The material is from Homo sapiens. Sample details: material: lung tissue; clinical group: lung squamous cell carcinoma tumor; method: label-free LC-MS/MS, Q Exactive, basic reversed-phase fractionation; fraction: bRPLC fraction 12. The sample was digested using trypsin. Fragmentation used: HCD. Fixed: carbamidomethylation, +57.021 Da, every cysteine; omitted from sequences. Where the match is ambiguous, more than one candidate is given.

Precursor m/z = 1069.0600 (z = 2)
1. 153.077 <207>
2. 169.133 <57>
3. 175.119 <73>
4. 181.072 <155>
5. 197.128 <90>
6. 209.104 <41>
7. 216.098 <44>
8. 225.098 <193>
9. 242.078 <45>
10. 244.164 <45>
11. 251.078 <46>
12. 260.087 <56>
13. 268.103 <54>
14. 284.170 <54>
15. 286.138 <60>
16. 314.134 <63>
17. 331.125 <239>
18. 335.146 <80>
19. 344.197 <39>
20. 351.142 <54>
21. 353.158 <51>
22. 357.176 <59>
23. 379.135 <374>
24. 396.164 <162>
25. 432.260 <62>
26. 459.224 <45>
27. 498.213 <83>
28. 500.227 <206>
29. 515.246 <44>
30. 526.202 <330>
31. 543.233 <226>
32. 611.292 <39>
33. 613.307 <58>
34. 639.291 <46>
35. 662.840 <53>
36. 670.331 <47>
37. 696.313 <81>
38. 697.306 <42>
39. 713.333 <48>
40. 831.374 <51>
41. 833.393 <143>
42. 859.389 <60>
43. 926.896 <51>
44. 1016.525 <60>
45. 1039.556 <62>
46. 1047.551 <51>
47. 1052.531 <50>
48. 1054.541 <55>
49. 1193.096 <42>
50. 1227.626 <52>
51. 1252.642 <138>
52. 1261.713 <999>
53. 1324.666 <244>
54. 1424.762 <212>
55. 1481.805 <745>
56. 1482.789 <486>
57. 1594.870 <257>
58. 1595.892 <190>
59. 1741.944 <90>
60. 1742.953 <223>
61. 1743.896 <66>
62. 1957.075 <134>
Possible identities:
1. [Carbamyl]-HSQFIGYPITLYLEKER (weak, 50%)
2. [Carbamyl]-HSQFLGYPITLYLEKER (weak, 50%)
The I/L forms fit the peaks equally well.
Observed mass: 2136.105 Da
Peaks accounted for, assuming the first:
m/z 153.077: a1
m/z 175.119: y1
m/z 181.072: b1
m/z 216.098: internal SQ
m/z 268.103: b2
m/z 379.135: b3-NH3
m/z 396.164: b3
m/z 432.260: y3
m/z 526.202: b4-NH3
m/z 543.233: b4
m/z 639.291: b5-NH3
m/z 696.313: b6-NH3
m/z 713.333: b6
m/z 859.389: b7-NH3
m/z 1261.713: y10
m/z 1424.762: y11
m/z 1481.805: y12
m/z 1594.870: y13
m/z 1741.944: y14
m/z 1957.075: y16